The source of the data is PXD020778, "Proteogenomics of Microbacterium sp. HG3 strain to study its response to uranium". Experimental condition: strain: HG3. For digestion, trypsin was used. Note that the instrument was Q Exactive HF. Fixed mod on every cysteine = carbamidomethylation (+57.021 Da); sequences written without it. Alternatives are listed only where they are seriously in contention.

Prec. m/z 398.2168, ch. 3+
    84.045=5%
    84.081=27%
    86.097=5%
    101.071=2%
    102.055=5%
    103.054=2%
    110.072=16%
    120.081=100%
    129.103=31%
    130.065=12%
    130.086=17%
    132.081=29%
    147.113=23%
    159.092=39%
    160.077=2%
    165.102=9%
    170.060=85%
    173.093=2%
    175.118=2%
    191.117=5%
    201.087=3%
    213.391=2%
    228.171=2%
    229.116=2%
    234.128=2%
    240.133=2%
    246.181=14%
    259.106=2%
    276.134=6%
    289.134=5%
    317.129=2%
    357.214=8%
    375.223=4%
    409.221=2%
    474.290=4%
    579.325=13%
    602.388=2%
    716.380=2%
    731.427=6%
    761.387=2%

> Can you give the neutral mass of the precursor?
Result 1191.629 Da; calc: (m/z − 1.00728) × 3.

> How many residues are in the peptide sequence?
Residues: 9.

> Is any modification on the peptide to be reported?
The answer is no.

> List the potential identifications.
WFQEKVEVK, probability 99%

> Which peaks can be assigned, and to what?
84.045 -> immonium E-H2O, 84.081 -> immonium K-NH3, 101.071 -> immonium Q, 102.055 -> immonium E, 120.081 -> immonium F, 129.103 -> y1-H2O, 130.086 -> y1-NH3, 147.113 -> y1, 159.092 -> immonium W, 228.171 -> y2-H2O, 229.116 -> internal-VE, 246.181 -> y2, 276.134 -> internal-FQ, 357.214 -> y3-H2O, 375.223 -> y3, 474.290 -> y4, 602.388 -> y5, 731.427 -> y6